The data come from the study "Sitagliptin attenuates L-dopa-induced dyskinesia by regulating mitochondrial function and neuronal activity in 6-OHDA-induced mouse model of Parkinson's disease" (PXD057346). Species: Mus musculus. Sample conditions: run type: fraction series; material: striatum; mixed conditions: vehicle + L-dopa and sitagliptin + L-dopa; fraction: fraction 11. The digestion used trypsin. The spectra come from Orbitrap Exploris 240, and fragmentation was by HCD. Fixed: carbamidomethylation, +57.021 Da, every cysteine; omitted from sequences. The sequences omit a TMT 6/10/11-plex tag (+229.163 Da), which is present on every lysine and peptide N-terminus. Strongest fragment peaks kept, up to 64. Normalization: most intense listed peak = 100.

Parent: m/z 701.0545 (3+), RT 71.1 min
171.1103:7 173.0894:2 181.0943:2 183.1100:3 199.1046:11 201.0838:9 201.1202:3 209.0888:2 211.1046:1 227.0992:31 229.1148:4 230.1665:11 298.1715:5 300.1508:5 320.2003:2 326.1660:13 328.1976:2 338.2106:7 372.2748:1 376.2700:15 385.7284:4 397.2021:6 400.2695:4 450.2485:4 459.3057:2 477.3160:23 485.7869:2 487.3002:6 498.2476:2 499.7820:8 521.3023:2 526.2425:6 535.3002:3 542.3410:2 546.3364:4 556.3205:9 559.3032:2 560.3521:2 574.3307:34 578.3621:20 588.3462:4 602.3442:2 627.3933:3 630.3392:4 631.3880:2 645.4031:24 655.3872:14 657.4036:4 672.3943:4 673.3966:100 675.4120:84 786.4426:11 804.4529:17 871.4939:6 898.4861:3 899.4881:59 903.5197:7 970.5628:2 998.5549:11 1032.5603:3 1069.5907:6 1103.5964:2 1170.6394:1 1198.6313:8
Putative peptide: GLSSVPEVAEVEPTTK
Match confidence: confident, 99%
Next best: none
PTMs: only the fixed ones | Elemental formula: C87[13C]8H159N19[15N]2O31 | Mass error: -14.4 ppm | Backbone bonds with an ion: 13 of 15 | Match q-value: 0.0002 | Species: Mus musculus | Measured neutral mass: 2100.142 Da | Residues whose order the peaks leave open: G1-L2, P6-E7
Peaks accounted for:
int VA: 171.1103
int AE-CO: 173.0894
int PT-H2O: 181.0943
int LS-H2O: 183.1100
int PT: 199.1046
int AE: 201.0838
int LS: 201.1202
int PE-H2O: 209.0888
int EV-H2O: 211.1046
int PE: 227.0992
int EV: 229.1148
intact tag: 230.1665
int EVA: 300.1508
int VPE: 326.1660
y4^2: 338.2106
a2: 372.2748
y1: 376.2700
int PEVA: 397.2021
b2: 400.2695
a3: 459.3057
y2: 477.3160
b3: 487.3002
int PEVAE: 526.2425
a4: 546.3364
b4-H2O: 556.3205
y3-H2O: 560.3521
b4: 574.3307
y3: 578.3621
a5: 645.4031
b5-H2O: 655.3872
y4-H2O: 657.4036
b5: 673.3966
y4: 675.4120
y5-H2O: 786.4426
y5: 804.4529
a7: 871.4939
b7: 899.4881
y6: 903.5197
a8: 970.5628
b8: 998.5549
y7: 1032.5603
b9: 1069.5907
y8: 1103.5964
a10: 1170.6394
b10: 1198.6313